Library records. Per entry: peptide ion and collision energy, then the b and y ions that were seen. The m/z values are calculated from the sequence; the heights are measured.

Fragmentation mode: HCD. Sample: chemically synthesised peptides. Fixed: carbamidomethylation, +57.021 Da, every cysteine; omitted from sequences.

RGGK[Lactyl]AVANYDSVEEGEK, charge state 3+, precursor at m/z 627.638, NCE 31
147.113 46% y1
236.137 18% b4(2+)
271.656 29% b5(2+)
276.155 5% y2
296.135 3% y5(2+)
321.190 2% b6(2+)
333.177 23% y3
356.709 10% b7(2+)
389.185 10% y7(2+)
471.267 57% b4
528.230 12% y9(2+)
542.305 65% b5
585.251 1% y10(2+)
591.262 24% y5
641.373 100% b6
690.330 16% y6
712.410 48% b7
777.362 45% y7
826.453 35% b8
892.389 47% y8
989.516 1% b9
1055.453 22% y9
1104.543 3% b10
1169.496 19% y10
1240.533 6% y11
1290.644 6% b12

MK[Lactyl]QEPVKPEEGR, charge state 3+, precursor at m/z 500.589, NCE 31
175.119 33% y1
181.095 7% y3(2+)
232.140 13% y2
294.143 36% y5(2+)
332.164 28% b2
358.190 15% y6(2+)
361.183 11% y3
407.725 2% y7(2+)
456.251 24% y8(2+)
457.244 14% b7(2+)
460.222 21% b3
490.226 7% y4
520.772 13% y9(2+)
584.801 35% y10(2+)
587.278 100% y5
589.265 21% b4
634.813 1% b10(2+)
663.324 4% b11(2+)
684.859 43% y11(2+)
686.318 34% b5
715.373 7% y6
814.442 4% y7
911.495 30% y8
1040.537 4% y9

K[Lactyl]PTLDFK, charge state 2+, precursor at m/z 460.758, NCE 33
147.113 8% y1
256.658 2% b4(2+)
294.181 3% y2
298.176 57% b2
312.174 2% y5(2+)
399.224 68% b3
409.208 2% y3
512.308 100% b4

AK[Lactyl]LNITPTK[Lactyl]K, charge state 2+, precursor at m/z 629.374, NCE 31
147.113 100% y1
272.160 51% b2
347.229 8% y2
380.234 1% y6(2+)
385.245 9% b3
437.256 6% y7(2+)
448.277 5% y3
499.287 3% b4
545.329 31% y4
646.377 13% y5
713.419 2% b6
759.461 7% y6
810.472 1% b7
873.504 15% y7
986.588 24% y8

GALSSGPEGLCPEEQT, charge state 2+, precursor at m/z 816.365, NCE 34
120.066 27% y1
129.066 21% b2
242.150 33% b3
248.124 22% y2
329.182 70% b4
416.214 33% b5
603.262 100% y5
763.293 35% y6
1029.467 25% b11

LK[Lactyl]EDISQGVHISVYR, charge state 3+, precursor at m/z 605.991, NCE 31
175.119 69% y1
314.207 79% b2
338.182 16% y2
387.716 32% y6(2+)
437.251 16% y3
443.250 12% b3
443.729 11% b7(2+)
465.761 6% y8(2+)
524.283 69% y4
529.791 13% y9(2+)
573.307 100% y10(2+)
590.304 10% b10(2+)
629.849 21% y11(2+)
637.367 44% y5
671.361 22% b5
687.362 68% y12(2+)
690.362 1% b12(2+)
751.884 98% y13(2+)
758.393 2% b6
774.426 71% y6
821.428 4% b14(2+)
851.942 33% y14(2+)
873.494 16% y7
886.452 12% b7
930.516 53% y8
1058.574 23% y9
1145.606 22% y10
1258.690 1% y11
1373.717 1% y12